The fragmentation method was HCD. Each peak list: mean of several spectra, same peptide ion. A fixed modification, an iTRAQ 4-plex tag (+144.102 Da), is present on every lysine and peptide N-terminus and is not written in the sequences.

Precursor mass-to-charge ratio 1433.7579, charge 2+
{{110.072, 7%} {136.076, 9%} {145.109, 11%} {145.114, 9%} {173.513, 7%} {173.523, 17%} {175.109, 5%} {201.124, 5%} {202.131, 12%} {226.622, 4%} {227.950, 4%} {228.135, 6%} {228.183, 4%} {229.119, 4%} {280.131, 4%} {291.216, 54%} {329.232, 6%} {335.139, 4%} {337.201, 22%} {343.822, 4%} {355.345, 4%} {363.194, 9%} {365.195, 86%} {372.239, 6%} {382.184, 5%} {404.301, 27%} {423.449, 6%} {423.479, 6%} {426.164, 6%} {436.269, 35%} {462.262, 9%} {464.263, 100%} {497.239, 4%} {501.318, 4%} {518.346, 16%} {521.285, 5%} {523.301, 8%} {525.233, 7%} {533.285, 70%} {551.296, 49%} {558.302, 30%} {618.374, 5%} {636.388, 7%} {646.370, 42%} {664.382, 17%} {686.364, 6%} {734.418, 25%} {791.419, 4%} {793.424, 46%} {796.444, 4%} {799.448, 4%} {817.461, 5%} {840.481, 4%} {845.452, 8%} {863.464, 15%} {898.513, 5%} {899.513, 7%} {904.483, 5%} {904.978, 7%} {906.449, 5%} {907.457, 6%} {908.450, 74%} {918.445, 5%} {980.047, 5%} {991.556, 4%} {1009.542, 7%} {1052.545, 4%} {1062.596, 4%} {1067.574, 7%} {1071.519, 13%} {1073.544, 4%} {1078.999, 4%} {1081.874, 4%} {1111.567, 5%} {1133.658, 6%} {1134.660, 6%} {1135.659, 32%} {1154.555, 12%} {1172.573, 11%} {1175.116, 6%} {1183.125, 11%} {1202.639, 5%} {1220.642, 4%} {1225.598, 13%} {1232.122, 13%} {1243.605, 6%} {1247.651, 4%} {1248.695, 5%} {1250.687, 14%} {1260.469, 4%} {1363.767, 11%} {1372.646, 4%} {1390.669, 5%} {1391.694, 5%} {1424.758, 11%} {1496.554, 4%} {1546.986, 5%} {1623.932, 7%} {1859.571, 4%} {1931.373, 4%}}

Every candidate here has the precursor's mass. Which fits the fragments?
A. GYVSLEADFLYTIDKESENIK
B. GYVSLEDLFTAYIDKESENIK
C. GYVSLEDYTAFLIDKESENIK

Pick C, GYVSLEDYTAFLIDKESENIK. Looking at matched b and y ions, we get 16 for A, 19 for B and 23 for C.

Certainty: confident, 99%
Peak labels: 464.263 [b3+], 365.195 [b2+], 908.450 [b7+], 533.285 [b4-H2O+], 291.216 [y1+], 551.296 [b4+], 793.424 [b6+], 646.370 [b5-H2O+], 436.269 [a3+], 1135.659 [y7+], 404.301 [y2+], 734.418 [y5+], 337.201 [a2+], 664.382 [b5+], 518.346 [y3+], 863.464 [y6+], 1250.687 [y8+], 1225.598 [b10-H2O+], 1071.519 [b8+], 1232.122 [b19++], 1154.555 [b9-H2O+], 202.131 [b1+], 1172.573 [b9+], 145.109 [whole tag], 1424.758 [prec-H2O++], 1363.767 [y9+], 136.076 [immonium Y], 845.452 [y6-H2O+], 523.301 [a4+], 636.388 [a5+], 1623.932 [y11+], 228.135 [internal-NI], 1243.605 [b10+], 980.047 [y14++], 1390.669 [b11+], 1391.694 [b11+ 13C], 201.124 [internal-SL], 898.513 [y13++], 1372.646 [b11-H2O+], 229.119 [internal-ID], 501.318 [y3-NH3+]